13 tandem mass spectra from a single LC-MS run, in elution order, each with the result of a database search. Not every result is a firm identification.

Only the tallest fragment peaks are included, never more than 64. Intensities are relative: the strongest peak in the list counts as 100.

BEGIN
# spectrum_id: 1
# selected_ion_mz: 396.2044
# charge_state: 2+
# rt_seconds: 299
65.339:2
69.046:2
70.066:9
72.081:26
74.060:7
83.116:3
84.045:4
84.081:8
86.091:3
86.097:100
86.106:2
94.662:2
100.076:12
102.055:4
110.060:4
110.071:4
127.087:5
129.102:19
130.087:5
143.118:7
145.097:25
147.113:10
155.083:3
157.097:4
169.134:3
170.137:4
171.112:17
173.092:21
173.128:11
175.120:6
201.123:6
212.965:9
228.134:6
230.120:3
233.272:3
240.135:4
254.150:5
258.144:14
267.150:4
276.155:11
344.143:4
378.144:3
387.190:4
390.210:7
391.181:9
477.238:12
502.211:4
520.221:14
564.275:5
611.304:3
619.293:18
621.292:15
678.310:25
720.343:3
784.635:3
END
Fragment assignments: none
Peptide matches: no confident match

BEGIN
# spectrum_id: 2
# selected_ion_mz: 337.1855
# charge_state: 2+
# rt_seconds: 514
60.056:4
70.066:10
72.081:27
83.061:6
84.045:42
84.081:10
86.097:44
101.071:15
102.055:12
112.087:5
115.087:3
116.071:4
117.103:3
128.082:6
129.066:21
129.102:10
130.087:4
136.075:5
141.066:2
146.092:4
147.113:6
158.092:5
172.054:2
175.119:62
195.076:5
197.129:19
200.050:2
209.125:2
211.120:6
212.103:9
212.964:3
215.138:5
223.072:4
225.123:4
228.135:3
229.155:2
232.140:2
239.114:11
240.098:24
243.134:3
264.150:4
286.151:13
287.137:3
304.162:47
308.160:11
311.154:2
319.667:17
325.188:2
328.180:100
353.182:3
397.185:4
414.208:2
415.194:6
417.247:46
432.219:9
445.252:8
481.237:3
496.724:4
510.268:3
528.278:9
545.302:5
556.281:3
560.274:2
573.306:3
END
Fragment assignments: none
Peptide matches: no reliable match

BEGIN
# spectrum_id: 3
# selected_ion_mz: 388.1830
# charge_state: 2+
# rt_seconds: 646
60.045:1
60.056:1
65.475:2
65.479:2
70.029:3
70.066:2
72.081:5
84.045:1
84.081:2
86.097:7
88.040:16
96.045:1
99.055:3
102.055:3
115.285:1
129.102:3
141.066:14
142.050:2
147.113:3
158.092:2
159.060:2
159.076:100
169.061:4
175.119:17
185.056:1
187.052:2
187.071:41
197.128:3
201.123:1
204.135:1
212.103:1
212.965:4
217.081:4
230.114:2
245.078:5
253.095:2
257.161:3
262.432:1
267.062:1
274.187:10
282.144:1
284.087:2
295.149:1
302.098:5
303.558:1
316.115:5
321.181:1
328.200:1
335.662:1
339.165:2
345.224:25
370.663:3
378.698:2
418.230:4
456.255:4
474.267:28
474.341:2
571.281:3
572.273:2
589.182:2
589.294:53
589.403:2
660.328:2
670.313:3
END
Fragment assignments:
175.119  y1 +R
274.187  y2 +V
345.224  y3 +A
474.267  y4 +E
589.294  y5 +D
295.149  y5++
660.328  y6 +A
187.071  b2 +DA
302.098  b3 +D
158.092  y1-NH3
257.161  y2-NH3
328.200  y3-NH3
456.255  y4-H2O
571.281  y5-H2O
169.061  b2-H2O
284.087  b3-H2O
88.040  a1
159.076  a2
217.081  int(DE-CO)
245.078  int(DE)
316.115  int(ADE)
72.081  imm. V
84.045  imm. E-H2O
102.055  imm. E
Peptide matches:
  DADEAVR (confidence 95%)
Calculated monoisotopic mass: 774.3508 Da; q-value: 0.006

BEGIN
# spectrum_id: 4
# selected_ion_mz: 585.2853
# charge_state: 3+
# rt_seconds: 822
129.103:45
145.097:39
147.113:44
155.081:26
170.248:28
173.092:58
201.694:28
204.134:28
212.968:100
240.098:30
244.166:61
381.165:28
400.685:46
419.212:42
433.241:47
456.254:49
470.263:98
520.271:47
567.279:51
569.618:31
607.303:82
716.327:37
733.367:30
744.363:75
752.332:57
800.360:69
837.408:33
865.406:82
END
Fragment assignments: none
Peptide matches: no reliable match

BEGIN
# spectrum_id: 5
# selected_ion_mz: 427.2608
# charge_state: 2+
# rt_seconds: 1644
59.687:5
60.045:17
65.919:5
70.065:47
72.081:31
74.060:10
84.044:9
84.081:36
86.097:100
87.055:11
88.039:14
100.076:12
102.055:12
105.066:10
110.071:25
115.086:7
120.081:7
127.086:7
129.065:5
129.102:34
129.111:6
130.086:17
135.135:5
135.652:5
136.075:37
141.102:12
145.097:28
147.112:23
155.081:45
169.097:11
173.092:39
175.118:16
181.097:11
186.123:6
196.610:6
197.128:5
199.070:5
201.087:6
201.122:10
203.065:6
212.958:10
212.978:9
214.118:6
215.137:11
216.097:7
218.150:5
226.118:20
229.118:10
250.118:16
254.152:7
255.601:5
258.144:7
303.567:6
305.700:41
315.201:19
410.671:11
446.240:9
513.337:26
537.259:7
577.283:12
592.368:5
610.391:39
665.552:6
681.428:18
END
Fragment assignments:
147.112  y1 +K
513.337  y5
610.391  y6 +P
305.700  y6++
681.428  y7 +A
173.092  b2 +AT
129.102  y1-H2O
130.086  y1-NH3
155.081  b2-H2O
226.118  b3-H2O
145.097  a2
141.102  int(AP-CO)
169.097  int(AP)
254.152  int(PGV)
70.065  imm. P
72.081  imm. V
74.060  imm. T
84.081  imm. K-NH3
86.097  imm. L/I
Peptide matches:
  ATAPPGVLK (confidence 75%)
  anything else (confidence 25%)

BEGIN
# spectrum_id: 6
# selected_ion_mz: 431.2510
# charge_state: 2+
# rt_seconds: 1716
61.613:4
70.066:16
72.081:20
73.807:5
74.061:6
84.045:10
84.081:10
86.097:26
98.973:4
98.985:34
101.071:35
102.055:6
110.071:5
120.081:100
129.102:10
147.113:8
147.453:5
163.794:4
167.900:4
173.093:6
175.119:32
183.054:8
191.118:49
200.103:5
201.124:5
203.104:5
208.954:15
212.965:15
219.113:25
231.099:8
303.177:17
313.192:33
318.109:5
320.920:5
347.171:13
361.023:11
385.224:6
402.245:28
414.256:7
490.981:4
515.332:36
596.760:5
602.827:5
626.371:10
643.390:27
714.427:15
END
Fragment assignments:
175.119  y1 +R
303.177  y2 +Q
402.245  y3 +V
515.332  y4 +I
643.390  y5 +Q
714.427  y6 +A
219.113  b2 +FA
347.171  b3 +Q
385.224  y3-NH3
191.118  a2
200.103  int(AQ)
72.081  imm. V
84.045  imm. Q-NH3
86.097  imm. L/I
101.071  imm. Q
120.081  imm. F
Peptide matches:
  FAQIVQR (confidence 95%)
Calculated monoisotopic mass: 860.4868 Da; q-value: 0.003

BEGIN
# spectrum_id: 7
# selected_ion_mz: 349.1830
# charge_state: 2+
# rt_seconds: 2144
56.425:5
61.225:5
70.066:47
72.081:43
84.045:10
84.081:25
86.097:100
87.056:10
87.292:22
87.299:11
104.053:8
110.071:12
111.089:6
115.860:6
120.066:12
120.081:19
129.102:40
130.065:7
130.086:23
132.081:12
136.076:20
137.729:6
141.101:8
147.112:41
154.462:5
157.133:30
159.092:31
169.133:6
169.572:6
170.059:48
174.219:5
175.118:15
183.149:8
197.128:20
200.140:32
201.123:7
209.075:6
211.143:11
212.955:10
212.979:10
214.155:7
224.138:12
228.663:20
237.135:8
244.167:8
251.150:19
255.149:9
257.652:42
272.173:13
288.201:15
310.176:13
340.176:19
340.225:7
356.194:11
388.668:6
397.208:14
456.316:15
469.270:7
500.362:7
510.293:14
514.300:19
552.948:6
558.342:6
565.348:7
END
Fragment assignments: none
Peptide matches: no reliable match

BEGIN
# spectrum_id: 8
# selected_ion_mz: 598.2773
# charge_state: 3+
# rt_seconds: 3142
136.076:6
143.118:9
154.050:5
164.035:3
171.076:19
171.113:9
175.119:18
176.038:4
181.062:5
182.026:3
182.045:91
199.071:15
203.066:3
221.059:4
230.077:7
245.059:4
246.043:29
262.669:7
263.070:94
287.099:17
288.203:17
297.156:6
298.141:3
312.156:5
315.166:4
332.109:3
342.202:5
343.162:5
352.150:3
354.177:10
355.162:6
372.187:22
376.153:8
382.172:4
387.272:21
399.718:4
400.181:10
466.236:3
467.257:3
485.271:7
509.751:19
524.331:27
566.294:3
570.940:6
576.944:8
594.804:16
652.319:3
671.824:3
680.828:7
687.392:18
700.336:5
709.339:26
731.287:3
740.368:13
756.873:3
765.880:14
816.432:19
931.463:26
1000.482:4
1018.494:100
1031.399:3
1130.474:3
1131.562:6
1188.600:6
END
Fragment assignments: none
Peptide matches: unknown

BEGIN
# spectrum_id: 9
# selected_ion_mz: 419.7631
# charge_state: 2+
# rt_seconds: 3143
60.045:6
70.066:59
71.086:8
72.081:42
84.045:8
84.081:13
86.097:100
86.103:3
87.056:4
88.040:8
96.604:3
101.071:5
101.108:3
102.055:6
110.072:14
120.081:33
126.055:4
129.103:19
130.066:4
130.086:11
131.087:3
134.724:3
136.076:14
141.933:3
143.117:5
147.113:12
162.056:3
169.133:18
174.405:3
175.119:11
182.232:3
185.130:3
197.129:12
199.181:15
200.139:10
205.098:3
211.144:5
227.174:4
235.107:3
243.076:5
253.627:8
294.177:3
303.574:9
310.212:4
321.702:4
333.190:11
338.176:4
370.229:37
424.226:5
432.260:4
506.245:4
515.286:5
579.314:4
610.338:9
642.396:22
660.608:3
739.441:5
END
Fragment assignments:
147.113  y1 +K
333.190  y2 +W
432.260  y3 +V
642.396  y5 +PL
321.702  y5++
739.441  y6 +P
370.229  y6++
197.129  b2 +VP
294.177  b3 +P
129.103  y1-H2O
130.086  y1-NH3
169.133  a2
211.144  int(PL)
310.212  int(PLV)
70.066  imm. P
72.081  imm. V
84.081  imm. K-NH3
86.097  imm. L/I
101.108  imm. K
Peptide matches:
  VPPLVWK (confidence 80%)
  anything else (confidence 20%)

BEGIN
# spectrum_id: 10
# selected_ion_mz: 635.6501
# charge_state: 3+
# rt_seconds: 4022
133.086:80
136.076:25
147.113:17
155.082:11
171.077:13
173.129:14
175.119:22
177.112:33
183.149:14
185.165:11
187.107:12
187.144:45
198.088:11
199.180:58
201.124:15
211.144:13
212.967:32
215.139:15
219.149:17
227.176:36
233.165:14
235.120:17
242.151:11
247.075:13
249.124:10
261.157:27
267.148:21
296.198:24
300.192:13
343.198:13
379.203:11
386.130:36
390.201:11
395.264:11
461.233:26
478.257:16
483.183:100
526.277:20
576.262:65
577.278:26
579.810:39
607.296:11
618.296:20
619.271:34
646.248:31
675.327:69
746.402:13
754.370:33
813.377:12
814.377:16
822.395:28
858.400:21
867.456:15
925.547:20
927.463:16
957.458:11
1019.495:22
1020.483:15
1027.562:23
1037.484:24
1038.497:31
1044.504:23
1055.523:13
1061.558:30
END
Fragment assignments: none
Peptide matches: unidentified
Several fragments fit a peptide of similar m/z: MPHQLFIGGTFVDAEGGK [z=3] - y1 147.113, y3 261.157, y4 390.201, y5 461.233, y6 576.262, y7 675.327, b6 754.370, y8 822.395, b7 867.456, y11 1037.484

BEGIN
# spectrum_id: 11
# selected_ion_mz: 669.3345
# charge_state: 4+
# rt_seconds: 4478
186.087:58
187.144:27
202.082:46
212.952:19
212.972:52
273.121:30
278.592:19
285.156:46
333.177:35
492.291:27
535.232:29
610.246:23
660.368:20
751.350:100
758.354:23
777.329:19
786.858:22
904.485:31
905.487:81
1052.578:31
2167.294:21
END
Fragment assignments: none
Peptide matches: no peptide assigned

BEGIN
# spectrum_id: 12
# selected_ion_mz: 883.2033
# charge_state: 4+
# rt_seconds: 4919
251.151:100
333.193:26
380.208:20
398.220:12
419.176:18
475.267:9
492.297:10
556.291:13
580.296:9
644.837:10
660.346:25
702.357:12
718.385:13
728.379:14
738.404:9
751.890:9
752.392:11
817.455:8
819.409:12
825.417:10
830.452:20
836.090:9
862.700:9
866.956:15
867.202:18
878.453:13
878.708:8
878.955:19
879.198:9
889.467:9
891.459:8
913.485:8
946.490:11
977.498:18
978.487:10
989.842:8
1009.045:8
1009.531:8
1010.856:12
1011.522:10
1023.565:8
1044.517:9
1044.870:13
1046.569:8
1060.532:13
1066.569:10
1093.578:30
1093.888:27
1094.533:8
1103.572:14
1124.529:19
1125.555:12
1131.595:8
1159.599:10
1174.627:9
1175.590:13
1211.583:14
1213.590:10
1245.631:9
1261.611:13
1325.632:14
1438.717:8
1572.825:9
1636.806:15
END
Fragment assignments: none
Peptide matches: none found

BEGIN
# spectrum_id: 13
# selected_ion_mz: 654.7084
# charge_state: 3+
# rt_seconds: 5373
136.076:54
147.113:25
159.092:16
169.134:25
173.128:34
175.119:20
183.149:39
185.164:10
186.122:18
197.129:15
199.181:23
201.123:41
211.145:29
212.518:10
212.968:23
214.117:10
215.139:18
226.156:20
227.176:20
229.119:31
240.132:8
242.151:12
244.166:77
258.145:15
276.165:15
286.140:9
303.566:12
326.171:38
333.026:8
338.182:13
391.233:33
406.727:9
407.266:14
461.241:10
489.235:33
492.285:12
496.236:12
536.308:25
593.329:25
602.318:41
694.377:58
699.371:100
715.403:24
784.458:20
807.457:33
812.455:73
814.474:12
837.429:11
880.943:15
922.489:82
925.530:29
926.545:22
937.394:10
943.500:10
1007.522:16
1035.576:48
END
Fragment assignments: none
Peptide matches: no confident match

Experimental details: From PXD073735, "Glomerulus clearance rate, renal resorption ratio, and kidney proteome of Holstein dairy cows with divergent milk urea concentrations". The sample analysed here came from Bos taurus. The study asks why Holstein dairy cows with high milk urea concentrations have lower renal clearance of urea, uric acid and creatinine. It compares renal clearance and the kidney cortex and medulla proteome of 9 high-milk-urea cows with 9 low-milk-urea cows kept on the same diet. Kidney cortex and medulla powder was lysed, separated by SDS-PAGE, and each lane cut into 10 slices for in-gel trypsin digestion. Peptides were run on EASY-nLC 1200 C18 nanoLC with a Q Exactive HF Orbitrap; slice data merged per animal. Protease: trypsin. Spectrometer: Q Exactive HF.